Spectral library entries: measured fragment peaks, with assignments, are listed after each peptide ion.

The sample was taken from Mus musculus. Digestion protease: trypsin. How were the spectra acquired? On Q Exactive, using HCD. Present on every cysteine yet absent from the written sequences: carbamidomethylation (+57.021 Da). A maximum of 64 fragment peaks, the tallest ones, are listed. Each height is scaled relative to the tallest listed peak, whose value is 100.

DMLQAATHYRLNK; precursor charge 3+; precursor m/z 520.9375
110.072;85 (immonium H),
120.081;100,
129.103;81 (y1-18),
130.087;45 (y1-17),
131.082;23 (y2(2+)),
134.994;26,
136.076;47 (immonium Y),
141.102;23,
143.118;28,
147.113;72 (y1),
149.045;10,
157.134;11,
159.077;11,
160.043;19,
167.056;11,
169.097;10,
171.077;77,
173.129;27,
175.120;24,
183.113;9,
185.166;12,
200.140;11,
201.124;28,
219.080;96 (a2),
229.119;18,
233.129;10,
233.165;19,
242.151;27,
244.166;26,
247.075;52 (b2),
258.145;11,
260.198;24,
261.159;28 (y2),
277.156;9,
281.052;9,
282.052;10,
299.063;44,
300.063;56,
301.060;21,
341.218;36,
348.195;21,
397.238;26,
416.037;21,
427.236;9,
476.922;11,
484.721;41,
489.266;11,
492.252;10,
503.230;21,
537.299;58 (y9(2+)),
583.811;29,
588.332;11,
592.322;27 (y10-18(2+)),
592.816;72 (y10-17(2+)),
601.326;47 (y10(2+)),
656.340;11,
657.870;79 (y11(2+)),
682.309;22,
683.421;80,
693.405;21 (y5),
712.305;27,
724.348;20,
830.465;11 (y6),
1073.586;21 (y9)
Est. probability: 0.99

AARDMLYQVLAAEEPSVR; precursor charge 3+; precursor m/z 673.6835
147.113;6,
157.134;5 (int LA-28),
159.092;5,
175.120;14 (y1),
183.150;5,
185.129;7 (int LA),
185.165;7,
212.103;8,
215.140;5,
242.150;5,
244.166;14,
251.151;8,
252.110;5,
292.129;13 (int YQ),
341.147;8,
343.209;8 (y3-18),
397.207;7,
411.204;11 (b7(2+)),
419.716;6,
440.214;6,
441.249;7 (y4-17),
458.273;55 (y4),
461.236;7,
471.237;6,
475.233;28 (b8(2+)),
493.252;13,
510.772;7,
524.767;23 (b9(2+)),
545.247;5 (b5),
549.757;8,
553.273;10,
581.308;6 (b10(2+)),
587.316;30 (y5),
609.292;7,
624.632;5,
658.336;30 (b6),
666.363;10,
667.357;9,
703.393;12,
716.358;42 (y6),
740.389;8,
787.396;76 (y7),
789.911;7,
791.420;7,
793.396;5,
794.491;7,
802.461;16,
813.429;11,
821.397;27 (b7),
842.470;5,
858.433;100 (y8),
904.501;7,
921.467;10 (a8),
941.536;6,
943.472;7,
949.459;66 (b8),
971.517;43 (y9),
1020.530;16 (a9),
1029.504;11,
1030.503;17,
1048.526;52 (b9),
1070.590;12 (y10),
1143.594;5 (b10-18),
1161.617;9 (b10)
Est. probability: 0.99

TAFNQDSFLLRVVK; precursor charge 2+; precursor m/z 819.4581
120.081;100 (immonium F),
129.103;44 (y1-18),
130.087;25 (y1-17),
136.076;59,
145.098;44 (a2),
147.113;54 (y1),
173.093;50 (b2),
183.150;36,
211.145;25,
219.114;7 (int AF),
235.145;21,
243.110;6 (int NQ),
246.183;21 (y2),
260.198;24,
262.118;24 (int FN),
320.163;20 (b3),
340.189;17,
365.184;12,
434.207;15 (b4),
501.351;30 (y4),
505.207;11 (int FNQD),
562.265;6 (b5),
610.828;7,
614.437;22 (y5),
647.337;17 (b11(2+)),
659.879;34 (y11(2+)),
677.305;6,
696.873;19 (b12(2+)),
724.904;6 (y12-17(2+)),
727.518;20 (y6),
733.412;71 (y12(2+)),
768.938;11 (y13(2+)),
810.449;14 (precursor-18(2+)),
810.944;27 (precursor-17(2+)),
830.519;18,
874.587;21 (y7),
891.472;35,
891.806;58,
892.135;36,
918.473;13,
934.486;7,
934.829;10,
935.157;17,
961.629;54 (y8),
972.184;12,
1004.534;25,
1004.864;33,
1005.196;30,
1005.512;20,
1076.648;52 (y9),
1204.719;29 (y10),
1207.113;12,
1222.691;16,
1223.690;20,
1271.636;6,
1276.584;7,
1301.736;6 (y11-17),
1318.751;31 (y11),
1328.187;6,
1376.724;7,
1377.198;10,
1463.818;6,
1465.825;13 (y12),
1492.790;10
Est. probability: 0.99

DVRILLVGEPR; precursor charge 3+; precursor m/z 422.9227
96.899;3,
99.101;2,
110.072;20,
112.088;2 (immonium R-17),
115.087;2,
120.081;8,
126.761;2,
129.103;2,
132.656;2,
136.076;2,
138.465;2,
175.119;8 (y1),
185.165;8,
187.072;2 (int GE),
191.457;2,
199.181;3,
223.156;2,
223.340;2,
224.160;3,
250.432;2,
251.151;3,
252.155;4,
255.146;16 (y2-17),
272.172;79 (y2),
272.197;2,
279.156;4 (y5(2+)),
285.193;24,
291.165;3,
308.172;4,
309.175;10,
337.161;2,
341.734;3,
371.204;9 (b3),
394.264;8,
401.217;2 (y3),
456.291;3 (a4),
458.236;100 (y4),
482.348;3 (int VRIL),
484.291;22 (b4),
493.246;2,
557.227;2,
557.307;47 (y5),
569.377;12 (a5),
583.315;2,
597.372;61 (b5),
670.388;11 (y6),
682.458;13 (a6),
683.474;3,
710.456;57 (b6),
1289.544;3
Est. probability: 0.99